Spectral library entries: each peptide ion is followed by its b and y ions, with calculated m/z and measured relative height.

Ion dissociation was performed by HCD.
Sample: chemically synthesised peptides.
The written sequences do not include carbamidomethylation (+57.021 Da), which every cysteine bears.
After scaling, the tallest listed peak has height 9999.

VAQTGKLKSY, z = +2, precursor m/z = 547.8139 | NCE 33
171.113:4975 = b2
182.081:2951 = y1
269.113:5649 = y2
299.171:2673 = b3
319.697:749 = y5++
348.208:185 = y6++
397.208:2910 = y3
398.732:879 = y7++
413.761:381 = b8++
457.277:1533 = b9++
462.761:4204 = y8++
498.280:8168 = y9++
510.292:1953 = y4
585.336:624 = b6
638.387:1273 = y5
695.409:5717 = y6
698.420:2201 = b7
796.456:9999 = y7
826.515:1814 = b8
913.547:302 = b9
924.515:3740 = y8
995.552:2949 = y9

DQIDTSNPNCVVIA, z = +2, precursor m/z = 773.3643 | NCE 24
203.139:9999 = y2
244.093:5537 = b2
302.207:1405 = y3
357.177:1969 = b3
472.204:2510 = b4
772.402:3811 = y7
774.326:2169 = b7
1074.525:601 = y10
1145.453:1743 = b10
1244.521:2590 = b11
1343.590:3813 = b12

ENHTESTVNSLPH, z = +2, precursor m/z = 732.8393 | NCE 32
156.077:3122 = y1
253.130:9999 = y2
366.214:320 = y3
381.152:1144 = b3
482.199:457 = b4
567.289:264 = y5
611.297:301 = y11++
854.437:360 = y8
898.390:575 = b8
983.479:338 = y9
1012.433:351 = b9
1084.527:591 = y10
1099.465:488 = b10
1212.549:306 = b11

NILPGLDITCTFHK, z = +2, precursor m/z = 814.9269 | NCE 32
147.113:391 = y1
228.134:6679 = b2
284.172:856 = y2
341.218:2324 = b3
431.240:371 = y3
495.293:180 = b5
532.288:363 = y4
596.295:339 = y10++
644.821:5214 = y11++
692.318:763 = y5
701.363:1495 = y12++
793.366:1883 = y6
906.450:1283 = y7
1021.477:1578 = y8
1134.561:407 = y9
1191.583:1564 = y10
1288.635:9999 = y11
1401.719:630 = y12

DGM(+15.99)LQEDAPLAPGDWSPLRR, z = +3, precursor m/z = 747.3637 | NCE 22
175.119:126 = y1
314.698:125 = y5++
320.091:5576 = b3
407.738:599 = y6++
433.175:2289 = b4
493.762:143 = y8++
542.288:4621 = y9++
561.234:2322 = b5
577.807:1395 = y10++
634.349:204 = y11++
682.875:5131 = y12++
690.276:898 = b6
718.394:3383 = y13++
775.907:6547 = y14++
805.303:605 = b7
814.468:289 = y6
840.429:9999 = y15++
876.340:901 = b8
904.458:8119 = y16++
961.000:5200 = y17++
1034.518:102 = y18++
1086.477:297 = b10
1157.514:751 = b11

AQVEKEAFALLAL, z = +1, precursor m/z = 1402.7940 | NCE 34
200.103:9999 = b2
299.171:6308 = b3
428.214:3569 = b4
556.309:1382 = b5
685.352:4565 = b6
756.389:3591 = b7
903.457:1368 = b8
974.494:1301 = b9
1087.578:858 = b10

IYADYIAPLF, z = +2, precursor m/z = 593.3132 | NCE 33
166.086:9999 = y1
277.155:3144 = b2
279.170:3877 = y2
348.192:1837 = b3
376.223:6840 = y3
447.260:1651 = y4
463.219:3798 = b4
626.282:5058 = b5
739.366:1297 = b6
810.403:2741 = b7

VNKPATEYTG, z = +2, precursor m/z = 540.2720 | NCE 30
177.087:9999 = y2
214.119:2499 = b2
340.150:1219 = y3
342.214:691 = b3
370.701:989 = b7++
452.232:1380 = b8++
502.756:1752 = b9++
510.303:523 = b5
611.351:756 = b6
738.330:1958 = y7
740.394:4594 = b7
866.425:2403 = y8
903.457:4289 = b8
980.468:2127 = y9